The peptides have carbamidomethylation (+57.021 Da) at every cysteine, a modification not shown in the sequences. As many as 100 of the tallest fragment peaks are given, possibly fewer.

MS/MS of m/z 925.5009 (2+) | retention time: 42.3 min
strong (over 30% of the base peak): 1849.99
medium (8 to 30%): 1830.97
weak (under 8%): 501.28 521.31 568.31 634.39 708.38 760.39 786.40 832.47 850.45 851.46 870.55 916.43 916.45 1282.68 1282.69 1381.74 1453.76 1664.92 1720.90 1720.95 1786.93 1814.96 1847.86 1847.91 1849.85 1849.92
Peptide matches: {"EGPGKVTNSFAQIGIGFK": "90%"}
Modifications: none; Elemental formula: C84H132N22O25; Precursor error: +7.5 ppm; Matched intensity: 66%; Backbone bonds with an ion: 5 of 17; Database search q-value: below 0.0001; Precursor neutral mass: 1848.987 Da; Order not shown by the fragments: E1-G2, P3-K5, T7-Q12, G14-K18
Fragment annotation:
521.31  y5
568.31  b6
634.39  y6
832.47  y16^2
1282.68  y12
1381.74  y13
1849.99  precursor

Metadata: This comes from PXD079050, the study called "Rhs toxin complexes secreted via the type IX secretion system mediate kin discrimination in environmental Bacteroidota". Taxon: Chryseobacterium nematophagum. The sample: material: culture supernatant (secreted proteins); time: overnight culture; extract: TCA precipitation. Proteins were digested with trypsin. The mass spectrometer used for acquisition was timsTOF HT.